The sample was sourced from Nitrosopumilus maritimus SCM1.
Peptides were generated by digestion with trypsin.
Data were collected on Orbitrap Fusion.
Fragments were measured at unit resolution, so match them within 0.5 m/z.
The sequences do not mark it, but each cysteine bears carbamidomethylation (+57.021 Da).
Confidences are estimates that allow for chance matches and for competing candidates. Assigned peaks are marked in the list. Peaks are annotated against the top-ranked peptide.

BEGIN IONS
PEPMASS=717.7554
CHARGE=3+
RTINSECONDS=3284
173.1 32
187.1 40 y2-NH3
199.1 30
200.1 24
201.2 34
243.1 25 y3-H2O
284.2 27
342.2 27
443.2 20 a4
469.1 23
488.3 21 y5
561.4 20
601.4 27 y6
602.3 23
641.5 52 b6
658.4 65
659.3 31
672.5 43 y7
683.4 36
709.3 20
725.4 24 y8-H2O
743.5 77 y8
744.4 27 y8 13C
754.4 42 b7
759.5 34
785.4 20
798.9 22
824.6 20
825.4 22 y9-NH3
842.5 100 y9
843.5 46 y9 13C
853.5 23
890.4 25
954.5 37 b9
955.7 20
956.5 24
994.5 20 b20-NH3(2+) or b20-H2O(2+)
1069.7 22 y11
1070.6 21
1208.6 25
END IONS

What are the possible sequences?
#1 IKNDAVITVQNIVAAINLGGK (0.99)

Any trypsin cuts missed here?
After K2; 1 in total.

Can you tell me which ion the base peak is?
m/z 842.5 is due to y9, that is, the last 9 residues (VAAINLGGK), charge 1+.